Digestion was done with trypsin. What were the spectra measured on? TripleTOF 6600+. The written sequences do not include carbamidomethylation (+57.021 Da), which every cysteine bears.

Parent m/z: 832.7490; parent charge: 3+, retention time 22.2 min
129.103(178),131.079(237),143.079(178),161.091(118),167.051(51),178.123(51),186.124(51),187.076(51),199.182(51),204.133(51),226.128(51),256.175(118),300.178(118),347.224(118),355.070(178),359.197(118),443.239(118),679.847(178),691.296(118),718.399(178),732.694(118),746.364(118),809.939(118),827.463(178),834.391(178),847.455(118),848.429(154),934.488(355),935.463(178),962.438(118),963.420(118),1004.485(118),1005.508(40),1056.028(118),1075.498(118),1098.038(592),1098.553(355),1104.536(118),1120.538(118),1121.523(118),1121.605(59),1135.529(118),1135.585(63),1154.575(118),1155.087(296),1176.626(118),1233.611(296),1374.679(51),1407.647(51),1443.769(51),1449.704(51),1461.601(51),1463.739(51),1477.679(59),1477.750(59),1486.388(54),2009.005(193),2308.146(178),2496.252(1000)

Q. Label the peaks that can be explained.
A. 347.224 -> y3, 718.399 -> y6, 847.455 -> y7, 934.488 -> y8, 1005.508 -> y9, 1120.538 -> y10, 1233.611 -> y11, 809.939 -> y14^2, 2009.005 -> y17, 1098.038 -> y19^2, 2308.146 -> y20, 1154.575 -> y20^2, 359.197 -> b4, 1135.529 -> b10, 746.364 -> b13^2, 1075.498 -> b19^2, 129.103 -> y1-H2O, 679.847 -> b12-H2O^2, 161.091 -> a2, 1155.087 -> y20^2 iso1

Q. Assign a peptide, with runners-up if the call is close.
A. STLGEDQFKEKLDASEIEEVTK - 99%

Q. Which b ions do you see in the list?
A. b4, b10, b13 and b19.